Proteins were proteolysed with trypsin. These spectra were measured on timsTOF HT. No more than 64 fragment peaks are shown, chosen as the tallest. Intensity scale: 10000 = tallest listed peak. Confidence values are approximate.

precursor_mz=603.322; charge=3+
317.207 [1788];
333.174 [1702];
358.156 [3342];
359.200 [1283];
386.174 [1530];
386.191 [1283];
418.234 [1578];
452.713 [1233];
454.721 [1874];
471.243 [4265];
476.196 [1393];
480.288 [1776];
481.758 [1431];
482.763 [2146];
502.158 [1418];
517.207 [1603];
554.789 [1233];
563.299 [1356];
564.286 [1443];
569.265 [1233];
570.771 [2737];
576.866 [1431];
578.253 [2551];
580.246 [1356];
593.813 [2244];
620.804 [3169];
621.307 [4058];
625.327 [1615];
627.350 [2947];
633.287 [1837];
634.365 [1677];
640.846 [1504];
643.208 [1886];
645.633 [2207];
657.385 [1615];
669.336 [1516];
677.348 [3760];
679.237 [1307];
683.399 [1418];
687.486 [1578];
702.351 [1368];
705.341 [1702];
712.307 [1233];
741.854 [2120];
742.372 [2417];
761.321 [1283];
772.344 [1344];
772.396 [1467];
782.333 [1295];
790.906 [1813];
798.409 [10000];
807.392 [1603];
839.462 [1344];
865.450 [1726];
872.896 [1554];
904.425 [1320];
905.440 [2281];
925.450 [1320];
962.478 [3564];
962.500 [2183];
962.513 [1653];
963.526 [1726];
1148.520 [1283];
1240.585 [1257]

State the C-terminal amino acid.
That is lysine (K).

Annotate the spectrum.
y4 = 480.29, y5 = 627.35, y7 = 865.45, y8 = 962.51, y8++ = 481.76, y9++ = 563.30, y10 = 1240.59, y10++ = 620.80, y11++ = 677.35, y12++ = 741.85, y13++ = 798.41, b6 = 683.40, internal LEID = 471.24, y10++ isotope = 621.31

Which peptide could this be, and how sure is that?
VILEIDYPTHFYIGK - confident, 99%

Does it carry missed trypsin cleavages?
No missed sites.

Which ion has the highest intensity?
At m/z 798.409: y13++, corresponding to the last 13 residues (LEIDYPTHFYIGK), charge 2+.

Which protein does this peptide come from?
Lsm C-terminal domain-containing protein (NEF87_002180, A0ABY6HQV7), residues 23 to 37.

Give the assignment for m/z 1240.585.
Ion y10 is the peak at m/z 1240.585: the last 10 residues (DYPTHFYIGK), charge 1+.